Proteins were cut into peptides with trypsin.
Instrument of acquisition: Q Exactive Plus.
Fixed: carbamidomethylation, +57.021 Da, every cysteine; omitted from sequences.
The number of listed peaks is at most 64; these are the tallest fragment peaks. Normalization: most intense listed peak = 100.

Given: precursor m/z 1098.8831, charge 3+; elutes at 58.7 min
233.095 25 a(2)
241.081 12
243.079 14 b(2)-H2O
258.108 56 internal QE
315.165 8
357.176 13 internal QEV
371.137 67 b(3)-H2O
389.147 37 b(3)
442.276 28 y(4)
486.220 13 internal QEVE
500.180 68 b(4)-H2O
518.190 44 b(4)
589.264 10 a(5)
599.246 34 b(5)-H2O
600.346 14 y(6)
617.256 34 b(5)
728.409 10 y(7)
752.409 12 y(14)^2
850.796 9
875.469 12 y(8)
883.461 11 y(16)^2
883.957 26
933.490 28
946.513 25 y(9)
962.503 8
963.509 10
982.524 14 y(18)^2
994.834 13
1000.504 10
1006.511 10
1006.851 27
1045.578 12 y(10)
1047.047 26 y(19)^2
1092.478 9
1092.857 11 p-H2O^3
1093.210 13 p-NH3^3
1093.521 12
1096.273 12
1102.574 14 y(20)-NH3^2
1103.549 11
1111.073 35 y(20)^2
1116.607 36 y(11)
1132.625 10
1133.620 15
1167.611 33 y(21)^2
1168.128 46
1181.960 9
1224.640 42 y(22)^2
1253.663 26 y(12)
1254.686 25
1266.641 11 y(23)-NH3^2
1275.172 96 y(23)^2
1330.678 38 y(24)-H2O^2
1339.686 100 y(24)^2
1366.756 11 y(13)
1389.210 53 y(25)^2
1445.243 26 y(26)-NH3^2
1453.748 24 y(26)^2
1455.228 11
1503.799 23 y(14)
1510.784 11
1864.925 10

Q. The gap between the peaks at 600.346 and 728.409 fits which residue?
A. The match is glutamine (Q): gap 128.063, residue mass 128.059.

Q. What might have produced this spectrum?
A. EMQEVETNLQEVVFDHLHAVAFQGTPLGR
Confidence: 0.99